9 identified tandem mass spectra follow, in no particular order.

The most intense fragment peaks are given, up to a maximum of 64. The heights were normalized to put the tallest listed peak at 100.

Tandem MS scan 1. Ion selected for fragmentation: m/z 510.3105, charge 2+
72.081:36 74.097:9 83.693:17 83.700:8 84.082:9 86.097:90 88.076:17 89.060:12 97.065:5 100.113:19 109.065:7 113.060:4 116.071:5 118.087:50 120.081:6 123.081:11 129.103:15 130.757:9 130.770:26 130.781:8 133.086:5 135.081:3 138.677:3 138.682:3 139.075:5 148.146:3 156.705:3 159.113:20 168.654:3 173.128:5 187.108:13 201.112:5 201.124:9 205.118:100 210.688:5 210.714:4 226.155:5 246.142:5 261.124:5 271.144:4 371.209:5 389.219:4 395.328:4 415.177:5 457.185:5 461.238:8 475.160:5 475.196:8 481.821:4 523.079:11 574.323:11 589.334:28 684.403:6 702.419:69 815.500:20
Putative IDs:
#1 KPYSILISV | 0.99
Chemical formula: C49H82N10O13
Measured neutral mass: 1018.606 Da
Order taken from the database: K1-P2, S4-I5
Interpreted peaks: 72.081 imm V; 84.082 imm K-NH3; 86.097 imm L/I; 118.087 y1; 173.128 internal SI-CO; 187.108 y2-H2O; 201.124 internal SI; 205.118 y2; 226.155 b2; 261.124 internal PY; 371.209 b3-H2O; 389.219 b3; 461.238 internal PYSI; 574.323 internal PYSIL; 589.334 b5; 684.403 b6-H2O; 702.419 b6; 815.500 b7

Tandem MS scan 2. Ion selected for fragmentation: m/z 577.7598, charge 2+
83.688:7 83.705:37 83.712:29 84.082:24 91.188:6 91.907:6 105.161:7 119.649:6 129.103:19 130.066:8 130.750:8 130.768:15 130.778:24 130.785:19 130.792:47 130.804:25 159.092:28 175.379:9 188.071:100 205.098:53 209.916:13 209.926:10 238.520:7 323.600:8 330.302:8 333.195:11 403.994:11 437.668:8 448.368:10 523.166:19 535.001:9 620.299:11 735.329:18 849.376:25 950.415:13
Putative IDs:
#1 KGFTDADNTW | 0.99
Chemical formula: C51H71N13O18
Measured neutral mass: 1153.505 Da
Order taken from the database: K1-F3, T4-A6
Interpreted peaks: 84.082 imm K-NH3; 159.092 imm W; 205.098 y1; 333.195 b3; 620.299 b6; 735.329 b7; 849.376 b8; 950.415 b9

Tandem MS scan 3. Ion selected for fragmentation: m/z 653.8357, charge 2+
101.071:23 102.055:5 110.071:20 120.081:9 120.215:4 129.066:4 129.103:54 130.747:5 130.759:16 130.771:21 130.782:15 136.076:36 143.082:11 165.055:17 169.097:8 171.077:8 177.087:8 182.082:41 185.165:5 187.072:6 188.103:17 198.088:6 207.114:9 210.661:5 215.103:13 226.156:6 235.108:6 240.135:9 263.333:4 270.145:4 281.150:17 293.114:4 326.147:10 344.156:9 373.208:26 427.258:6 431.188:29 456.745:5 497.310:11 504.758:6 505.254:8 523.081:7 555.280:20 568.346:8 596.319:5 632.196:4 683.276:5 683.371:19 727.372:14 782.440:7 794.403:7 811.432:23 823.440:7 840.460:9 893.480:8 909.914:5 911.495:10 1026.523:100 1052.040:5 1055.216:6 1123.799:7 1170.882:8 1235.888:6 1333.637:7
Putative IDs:
#1 NTQKPTGIADVY | 0.99
Chemical formula: C57H91N15O20
Measured neutral mass: 1305.657 Da
Order taken from the database: N1-Q3, K4-G7
Interpreted peaks: 101.071 imm Q; 136.076 imm Y; 182.082 y1; 188.103 a2; 198.088 b2-H2O; 281.150 y2; 326.147 b3-H2O; 344.156 b3; 504.758 b10-H2O^2; 505.254 b10-NH3^2; 555.280 internal PTGIAD; 727.372 b7; 823.440 b8-NH3; 840.460 b8; 893.480 b9-H2O; 911.495 b9; 1026.523 b10

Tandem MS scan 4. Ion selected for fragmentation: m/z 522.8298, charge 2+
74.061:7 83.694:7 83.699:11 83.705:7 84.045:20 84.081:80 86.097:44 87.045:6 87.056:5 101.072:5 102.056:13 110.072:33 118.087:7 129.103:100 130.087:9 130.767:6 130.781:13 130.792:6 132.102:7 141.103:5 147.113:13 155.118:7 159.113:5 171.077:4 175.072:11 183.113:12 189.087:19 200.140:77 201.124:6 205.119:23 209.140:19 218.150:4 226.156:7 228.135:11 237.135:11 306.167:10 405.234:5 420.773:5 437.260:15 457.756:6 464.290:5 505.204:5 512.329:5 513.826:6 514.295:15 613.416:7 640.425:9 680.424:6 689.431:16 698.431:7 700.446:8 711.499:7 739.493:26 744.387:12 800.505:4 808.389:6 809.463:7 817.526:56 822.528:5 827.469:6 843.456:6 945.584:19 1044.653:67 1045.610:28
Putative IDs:
#1 NIKRKVTSV | 0.99
Chemical formula: C45H85N15O13
Measured neutral mass: 1043.645 Da
Order taken from the database: N1-I2
Interpreted peaks: 74.061 imm T; 84.081 imm K-NH3; 86.097 imm L/I; 87.056 a1; 118.087 y1; 200.140 a2; 205.119 y2; 228.135 b2; 306.167 y3; 405.234 y4; 420.773 b7^2; 464.290 b8^2; 512.329 b4; 513.826 p-H2O^2; 640.425 b5; 689.431 y6; 711.499 a6; 739.493 b6; 800.505 y7-NH3; 817.526 y7; 822.528 b7-H2O; 1044.653 p

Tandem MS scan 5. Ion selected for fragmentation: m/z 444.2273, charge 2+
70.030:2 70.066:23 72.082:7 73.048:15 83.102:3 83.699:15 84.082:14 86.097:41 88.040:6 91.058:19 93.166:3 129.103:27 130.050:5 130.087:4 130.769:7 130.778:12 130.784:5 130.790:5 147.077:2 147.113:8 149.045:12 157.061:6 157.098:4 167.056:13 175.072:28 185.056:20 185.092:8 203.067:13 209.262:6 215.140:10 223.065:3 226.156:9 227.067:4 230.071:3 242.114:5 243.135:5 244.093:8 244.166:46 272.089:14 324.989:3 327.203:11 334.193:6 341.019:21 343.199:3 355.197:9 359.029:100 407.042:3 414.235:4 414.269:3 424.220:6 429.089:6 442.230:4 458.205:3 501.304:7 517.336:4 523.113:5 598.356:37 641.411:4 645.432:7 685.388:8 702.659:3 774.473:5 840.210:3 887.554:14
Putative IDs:
#1 DSSPSGIPK | 0.99
Chemical formula: C37H62N10O15
Measured neutral mass: 886.440 Da
Order taken from the database: D1-S2, G6-I7
Interpreted peaks: 70.066 imm P; 84.082 imm K-NH3; 86.097 imm L/I; 88.040 a1; 129.103 y1-H2O; 130.087 y1-NH3; 147.113 y1; 175.072 a2; 185.056 b2-H2O; 203.067 b2; 226.156 y2-H2O; 242.114 internal PSG; 244.166 y2; 272.089 b3-H2O; 334.193 y7-H2O^2; 343.199 y7^2; 355.197 internal PSGI; 414.269 y4; 501.304 y5; 598.356 y6; 685.388 y7

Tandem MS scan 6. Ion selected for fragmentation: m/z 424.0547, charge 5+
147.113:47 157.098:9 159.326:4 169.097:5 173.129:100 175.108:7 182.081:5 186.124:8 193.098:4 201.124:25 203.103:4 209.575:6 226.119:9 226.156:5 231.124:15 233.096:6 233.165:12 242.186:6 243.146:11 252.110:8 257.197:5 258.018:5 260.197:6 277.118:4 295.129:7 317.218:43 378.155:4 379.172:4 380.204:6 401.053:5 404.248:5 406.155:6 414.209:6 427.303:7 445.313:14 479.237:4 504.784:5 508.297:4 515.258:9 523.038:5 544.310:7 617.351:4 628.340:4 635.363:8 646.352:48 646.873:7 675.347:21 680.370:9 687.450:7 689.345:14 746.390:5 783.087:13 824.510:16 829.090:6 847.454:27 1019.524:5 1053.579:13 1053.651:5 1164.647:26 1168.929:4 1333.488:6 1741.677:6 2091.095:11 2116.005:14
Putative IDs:
#1 FLRNMRFAKKHNKKGLK | 0.90
Chemical formula: C96H162N32O20S
Measured neutral mass: 2115.237 Da
Order taken from the database: F1-K9, N12-K13
Interpreted peaks: 147.113 y1; 233.165 a2; 242.186 y2-H2O; 243.146 b2-H2O; 260.197 y2; 317.218 y3; 380.204 internal KHN; 404.248 y7-NH3^2; 427.303 y4-H2O; 445.313 y4; 508.297 internal KKHN; 646.873 b10^2; 687.450 y6; 824.510 y7; 1019.524 b8-NH3; 1164.647 b9

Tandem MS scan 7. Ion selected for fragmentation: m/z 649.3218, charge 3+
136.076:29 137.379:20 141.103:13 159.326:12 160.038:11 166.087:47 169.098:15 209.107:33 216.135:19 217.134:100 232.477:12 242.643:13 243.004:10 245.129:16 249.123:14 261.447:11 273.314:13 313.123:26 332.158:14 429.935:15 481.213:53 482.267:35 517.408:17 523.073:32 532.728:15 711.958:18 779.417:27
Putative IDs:
#1 PFSKKDWYDVKAPAM[Oxidation]F | 0.90
Chemical formula: C93H132N20O24S
Measured neutral mass: 1944.944 Da
Order taken from the database: P1-F2, K4-D9, V10-A12, P13-A14
Interpreted peaks: 136.076 imm Y; 141.103 internal AP-CO; 166.087 y1; 169.098 internal AP; 216.135 internal SK; 217.134 a2; 245.129 b2; 249.123 y2-CH4SO; 313.123 y2; 332.158 b3; 481.213 y4; 779.417 y7

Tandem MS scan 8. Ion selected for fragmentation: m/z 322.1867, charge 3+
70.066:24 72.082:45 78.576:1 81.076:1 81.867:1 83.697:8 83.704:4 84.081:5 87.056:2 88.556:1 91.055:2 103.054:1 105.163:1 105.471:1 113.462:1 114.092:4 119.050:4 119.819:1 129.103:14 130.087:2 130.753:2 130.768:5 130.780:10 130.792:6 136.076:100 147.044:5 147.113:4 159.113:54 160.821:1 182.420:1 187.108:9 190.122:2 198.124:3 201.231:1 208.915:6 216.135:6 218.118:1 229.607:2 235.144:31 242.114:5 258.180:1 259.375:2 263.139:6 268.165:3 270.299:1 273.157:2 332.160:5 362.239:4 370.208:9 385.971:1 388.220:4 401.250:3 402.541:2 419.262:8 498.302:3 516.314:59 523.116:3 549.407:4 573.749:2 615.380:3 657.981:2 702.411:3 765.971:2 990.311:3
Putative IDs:
#1 YVSVPGSKK | 0.99
Chemical formula: C44H73N11O13
Measured neutral mass: 963.538 Da
Order taken from the database: S7-K8
Interpreted peaks: 70.066 imm P; 72.082 imm V; 84.081 imm K-NH3; 129.103 y1-H2O; 130.087 y1-NH3; 136.076 imm Y; 147.113 y1; 159.113 internal VS-CO; 187.108 internal VS; 198.124 internal SK-H2O; 216.135 internal SK; 235.144 a2; 242.114 internal PGS; 258.180 y2-NH3; 263.139 b2; 273.157 internal GSK; 332.160 b3-H2O; 362.239 y3; 370.208 internal PGSK; 401.250 y8^2; 419.262 y4; 498.302 y5-H2O; 516.314 y5; 615.380 y6; 702.411 y7

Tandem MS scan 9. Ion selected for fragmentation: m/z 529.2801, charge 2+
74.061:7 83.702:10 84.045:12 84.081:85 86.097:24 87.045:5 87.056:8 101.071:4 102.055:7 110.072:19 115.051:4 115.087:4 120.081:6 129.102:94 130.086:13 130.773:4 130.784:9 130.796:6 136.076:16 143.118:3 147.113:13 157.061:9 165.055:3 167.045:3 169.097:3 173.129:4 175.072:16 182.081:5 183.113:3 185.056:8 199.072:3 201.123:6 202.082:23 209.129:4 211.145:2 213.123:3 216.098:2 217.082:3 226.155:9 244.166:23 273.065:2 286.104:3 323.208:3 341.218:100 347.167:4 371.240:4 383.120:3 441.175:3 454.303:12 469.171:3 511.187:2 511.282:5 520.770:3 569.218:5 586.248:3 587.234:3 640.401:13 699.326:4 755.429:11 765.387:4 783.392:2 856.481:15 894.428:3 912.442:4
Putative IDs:
#1 SNTDSVLPPK | 0.99
Chemical formula: C45H76N12O17
Measured neutral mass: 1056.546 Da
Order taken from the database: S1-N2, S5-V6
Interpreted peaks: 74.061 imm T; 84.081 imm K-NH3; 86.097 imm L/I; 87.056 imm N; 129.102 y1-H2O; 130.086 y1-NH3; 147.113 y1; 185.056 b2-NH3; 202.082 b2; 226.155 y2-H2O; 244.166 y2; 286.104 b3-NH3; 323.208 y3-H2O; 341.218 y3; 454.303 y4; 520.770 p-NH3^2; 586.248 b6-H2O; 587.234 b6-NH3; 640.401 y6; 699.326 b7-H2O; 755.429 y7; 856.481 y8; 894.428 b9-NH3

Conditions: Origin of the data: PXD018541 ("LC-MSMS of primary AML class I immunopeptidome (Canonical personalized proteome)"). Sample source (organism): Homo sapiens. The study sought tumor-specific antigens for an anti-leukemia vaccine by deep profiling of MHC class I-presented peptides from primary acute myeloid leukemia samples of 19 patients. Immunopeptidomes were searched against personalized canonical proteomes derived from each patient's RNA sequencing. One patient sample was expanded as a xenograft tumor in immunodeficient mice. About 98 million thawed leukemic blasts were snap-frozen. MHC class I peptides were immunopurified and analysed by label-free LC-MS/MS on a Q Exactive HF, mostly in two technical replicates per sample. The peptides went into the measurement without being digested by a protease. Instrument used: Q Exactive HF.